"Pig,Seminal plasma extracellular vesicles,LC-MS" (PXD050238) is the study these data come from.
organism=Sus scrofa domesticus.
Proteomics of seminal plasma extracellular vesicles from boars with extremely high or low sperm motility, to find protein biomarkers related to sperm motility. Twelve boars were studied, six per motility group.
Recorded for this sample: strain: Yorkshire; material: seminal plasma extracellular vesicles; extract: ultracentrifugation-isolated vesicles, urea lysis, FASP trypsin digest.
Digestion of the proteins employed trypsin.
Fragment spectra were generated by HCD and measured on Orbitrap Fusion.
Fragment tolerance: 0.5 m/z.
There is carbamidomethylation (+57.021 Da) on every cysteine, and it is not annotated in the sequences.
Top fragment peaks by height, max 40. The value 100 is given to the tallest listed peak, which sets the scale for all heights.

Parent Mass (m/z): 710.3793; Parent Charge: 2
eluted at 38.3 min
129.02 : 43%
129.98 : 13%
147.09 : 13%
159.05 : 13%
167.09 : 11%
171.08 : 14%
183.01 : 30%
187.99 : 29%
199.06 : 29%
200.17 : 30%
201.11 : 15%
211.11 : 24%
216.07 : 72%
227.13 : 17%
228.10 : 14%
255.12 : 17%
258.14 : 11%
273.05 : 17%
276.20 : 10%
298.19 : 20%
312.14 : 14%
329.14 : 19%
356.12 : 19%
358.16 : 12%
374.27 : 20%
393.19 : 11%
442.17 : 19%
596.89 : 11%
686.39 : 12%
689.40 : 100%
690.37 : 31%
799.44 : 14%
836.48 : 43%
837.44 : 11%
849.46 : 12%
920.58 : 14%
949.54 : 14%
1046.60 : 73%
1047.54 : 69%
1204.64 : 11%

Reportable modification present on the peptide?
No modification to report.

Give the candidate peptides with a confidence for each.
NTGTPLFPTSGVTK
Posterior probability: 0.99

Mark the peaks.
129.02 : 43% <y1-H2O+>
129.98 : 13% <n/a>
147.09 : 13% <y1+>
159.05 : 13% <n/a>
167.09 : 11% <n/a>
171.08 : 14% <n/a>
183.01 : 30% <n/a>
187.99 : 29% <a2+>
199.06 : 29% <b2-NH3+>
200.17 : 30% <n/a>
201.11 : 15% <n/a>
211.11 : 24% <n/a>
216.07 : 72% <b2+>
227.13 : 17% <n/a>
228.10 : 14% <n/a>
255.12 : 17% <b3-H2O+>
258.14 : 11% <n/a>
273.05 : 17% <b3+>
276.20 : 10% <n/a>
298.19 : 20% <n/a>
312.14 : 14% <n/a>
329.14 : 19% <y3-H2O+>
356.12 : 19% <b4-H2O+>
358.16 : 12% <n/a>
374.27 : 20% <b4+>
393.19 : 11% <n/a>
442.17 : 19% <n/a>
596.89 : 11% <n/a>
686.39 : 12% <n/a>
689.40 : 100% <y7+>
690.37 : 31% <y7+ 13C>
799.44 : 14% <n/a>
836.48 : 43% <y8+>
837.44 : 11% <y8+ 13C>
849.46 : 12% <n/a>
920.58 : 14% <n/a>
949.54 : 14% <y9+>
1046.60 : 73% <y10+>
1047.54 : 69% <n/a>
1204.64 : 11% <y12+>

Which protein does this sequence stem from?
Uncharacterized protein (A0A8D0ZJ17), residues 237 to 250; it is shared, with other genes numbering 5.

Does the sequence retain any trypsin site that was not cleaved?
There are none.

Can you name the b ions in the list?
b2, b3 and b4.